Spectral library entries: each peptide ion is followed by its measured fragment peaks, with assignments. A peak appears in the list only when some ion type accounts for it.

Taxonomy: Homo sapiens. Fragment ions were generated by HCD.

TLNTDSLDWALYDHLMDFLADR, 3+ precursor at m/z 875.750
185.128	5	internal AL
187.145	100	a2
188.104	7	internal NT-CO
215.140	11	b2
216.099	8	internal NT
302.113	6	internal DW
329.180	5	b3
529.241	6	internal LYDH
621.335	49	y5
736.374	6	y6
754.870	8	y12²⁺
842.408	7	b8-H2O
867.409	26	y7
883.428	10	y14²⁺
980.489	26	y8
1117.545	36	y9
1232.574	31	y10
1395.629	35	y11
1508.714	23	b13
1579.768	8	y13
Confidence: 0.99

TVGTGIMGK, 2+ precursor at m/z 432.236
129.102	7	y1-H2O
130.086	1	y1-NH3
147.113	2	y1
173.128	100	a2
186.124	2	y2-H2O
198.087	2	internal GTG-H2O
201.123	15	b2
204.134	11	y2
216.098	1	internal GTG
258.145	1	b3
317.164	1	y3-H2O
323.172	1	y7-H2O²⁺
329.181	5	internal GTGI
335.174	22	y3
372.706	1	y8-H2O²⁺
448.258	2	y4
505.280	7	y5
606.326	4	y6
645.338	7	y7-H2O
663.349	62	y7
762.418	3	y8
Confidence: 0.99

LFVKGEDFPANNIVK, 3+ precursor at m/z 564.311
120.080	100	F immonium
129.102	40	y1-H2O
130.086	11	y1-NH3
141.102	7	internal PA-CO
147.113	21	y1
169.097	10	internal PA
186.087	4	internal AN
228.170	14	y2-H2O
229.092	9	internal NN
233.164	32	a2
246.181	11	y2
261.159	27	b2
283.140	8	internal PAN
300.129	10	internal ANN
302.098	6	internal GED
342.176	11	internal NNI
360.227	5	b3
378.223	37	y7²⁺
397.182	29	internal PANN
413.213	8	internal ANNI
430.192	20	internal KGED
449.166	5	internal GEDF
473.307	6	y4
510.266	26	internal PANNI
587.350	19	y5
609.333	6	internal PANNIV
658.387	34	y6
666.351	5	y12²⁺
674.386	5	b6
738.414	5	y7-NH3
755.440	63	y7
789.412	34	b7
936.481	13	b8
1203.599	6	y11
Confidence: 0.99